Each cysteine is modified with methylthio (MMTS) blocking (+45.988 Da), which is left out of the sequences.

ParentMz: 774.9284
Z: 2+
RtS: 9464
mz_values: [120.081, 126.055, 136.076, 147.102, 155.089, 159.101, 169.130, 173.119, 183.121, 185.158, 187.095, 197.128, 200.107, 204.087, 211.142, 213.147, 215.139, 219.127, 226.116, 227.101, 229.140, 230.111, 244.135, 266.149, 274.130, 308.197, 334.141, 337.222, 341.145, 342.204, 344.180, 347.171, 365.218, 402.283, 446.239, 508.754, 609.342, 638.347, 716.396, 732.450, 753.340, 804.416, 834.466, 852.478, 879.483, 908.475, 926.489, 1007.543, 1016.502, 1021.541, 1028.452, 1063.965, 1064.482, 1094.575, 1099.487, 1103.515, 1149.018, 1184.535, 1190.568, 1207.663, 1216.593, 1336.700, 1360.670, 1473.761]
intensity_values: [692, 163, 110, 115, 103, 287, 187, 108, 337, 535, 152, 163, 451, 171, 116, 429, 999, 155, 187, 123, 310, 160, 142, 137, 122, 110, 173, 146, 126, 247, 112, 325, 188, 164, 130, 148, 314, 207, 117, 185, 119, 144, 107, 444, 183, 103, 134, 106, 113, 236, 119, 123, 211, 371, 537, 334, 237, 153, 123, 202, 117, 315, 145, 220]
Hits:
  VIELSQYLDEVLK | high
Molecular formula: C71H117N15O23; Theoretical neutral mass: 1547.8447 Da; Bonds covered: 5 of 12; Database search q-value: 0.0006; Precursor neutral mass: 1547.842 Da; Order not fixed by the main ion series: V1-I2, Y7-K13
Peak assignments: 1094.575 is y9, 1336.700 is y11, 342.204 is b3, 1207.663 is y10, 879.483 is y7, 716.396 is y12-H2O++, 136.076 is Imm-Y, 1007.543 is y8

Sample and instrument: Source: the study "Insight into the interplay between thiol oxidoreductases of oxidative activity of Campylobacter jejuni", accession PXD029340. Sample source (organism): Campylobacter jejuni subsp. jejuni 81116. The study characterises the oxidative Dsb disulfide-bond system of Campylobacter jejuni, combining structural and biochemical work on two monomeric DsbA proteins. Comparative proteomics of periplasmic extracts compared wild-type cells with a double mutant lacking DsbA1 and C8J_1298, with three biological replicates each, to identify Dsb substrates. Experimental condition: strain: 81116; genome: CP000814; material: cells; extract: periplasmic proteins (osmotic shock, TCA precipitation); medium: BHI with 5% fetal bovine serum; time: 16-18 h; setting: microaerobic, 37 °C. The peptides result from digestion with trypsin. Spectra were acquired on Q Exactive.